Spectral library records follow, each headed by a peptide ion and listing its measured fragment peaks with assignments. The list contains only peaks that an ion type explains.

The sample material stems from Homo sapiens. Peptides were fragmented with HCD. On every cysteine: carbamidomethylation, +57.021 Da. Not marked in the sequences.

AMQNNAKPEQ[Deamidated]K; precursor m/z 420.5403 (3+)
[87.056,5] imm. N
[101.071,20] imm. Q
[101.108,7] imm. K
[102.055,5] imm. E
[104.053,15] imm. M
[129.102,100] y1-H2O
[130.086,34] y1-NH3
[147.113,76] y1
[175.090,68] a2
[203.084,14] b2
[258.143,10] y2-H2O
[276.155,16] y2
[356.147,3] int. PEQ[Deamidated]
[396.861,6] y10+++
[408.219,4] y7++
[456.726,4] y8-NH3++
[465.238,12] y8++
[502.252,34] y4
[520.263,34] y9-H2O++
[520.757,70] y9-NH3++
[529.268,35] y9++
[594.788,27] y10++
[630.346,9] y5
[701.385,6] y6
[815.427,6] y7
[929.463,8] y8
Posterior probability: 99%